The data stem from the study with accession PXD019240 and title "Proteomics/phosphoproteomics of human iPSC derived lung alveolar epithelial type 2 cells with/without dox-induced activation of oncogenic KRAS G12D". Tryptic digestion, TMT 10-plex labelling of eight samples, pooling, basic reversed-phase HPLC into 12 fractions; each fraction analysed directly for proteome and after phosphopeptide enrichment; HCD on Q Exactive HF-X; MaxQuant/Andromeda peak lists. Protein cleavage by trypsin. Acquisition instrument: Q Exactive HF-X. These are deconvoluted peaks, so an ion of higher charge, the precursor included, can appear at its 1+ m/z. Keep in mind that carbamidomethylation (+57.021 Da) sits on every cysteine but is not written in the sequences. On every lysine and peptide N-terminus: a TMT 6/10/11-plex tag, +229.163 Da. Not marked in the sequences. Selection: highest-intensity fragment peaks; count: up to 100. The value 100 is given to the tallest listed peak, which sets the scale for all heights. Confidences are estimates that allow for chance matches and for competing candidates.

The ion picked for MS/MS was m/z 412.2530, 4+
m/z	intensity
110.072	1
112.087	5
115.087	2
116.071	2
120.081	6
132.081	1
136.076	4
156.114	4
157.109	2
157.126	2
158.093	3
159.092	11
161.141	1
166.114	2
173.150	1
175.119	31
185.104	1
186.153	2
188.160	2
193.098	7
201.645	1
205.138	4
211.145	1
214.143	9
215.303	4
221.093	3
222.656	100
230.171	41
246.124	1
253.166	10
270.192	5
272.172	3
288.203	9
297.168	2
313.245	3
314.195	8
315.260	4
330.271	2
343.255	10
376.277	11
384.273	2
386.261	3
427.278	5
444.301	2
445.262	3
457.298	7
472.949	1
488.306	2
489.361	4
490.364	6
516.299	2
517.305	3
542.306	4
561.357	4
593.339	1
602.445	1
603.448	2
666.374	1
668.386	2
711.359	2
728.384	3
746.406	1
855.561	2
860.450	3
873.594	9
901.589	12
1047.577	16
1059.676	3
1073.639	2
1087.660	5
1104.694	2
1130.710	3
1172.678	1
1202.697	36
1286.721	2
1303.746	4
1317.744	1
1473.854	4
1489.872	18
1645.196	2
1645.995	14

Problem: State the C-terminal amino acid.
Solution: R = arginine.

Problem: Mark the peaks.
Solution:
* 175.119 = y1 +R
* 166.114 = y2^2 +R
* 444.301 = y3 +L
* 222.656 = y3^2
* 1303.746 = y8
* 343.255 = b1 +L
* 457.298 = b2 +N
* 901.589 = b4 +SK
* 1087.660 = b5 +W
* 1202.697 = b6 +D
* 157.109 = y1-H2O
* 158.093 = y1-NH3
* 314.195 = y2-NH3
* 427.278 = y3-NH3
* 214.143 = y3-NH3^2
* 542.306 = y4-NH3
* 728.384 = y5-NH3
* 1172.678 = y7-NH3
* 1286.721 = y8-NH3
* 593.339 = b6-NH3^2
* 315.260 = a1
* 873.594 = a4
* 1059.676 = a5
* 1645.995 = precursor
* 270.192 = internal LR
* 746.406 = internal SKWD
* 112.087 = imm(R-NH3)
* 159.092 = imm(W)
* 230.171 = cleaved tag

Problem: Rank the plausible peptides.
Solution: {"LNSKWDLRR": "99%"}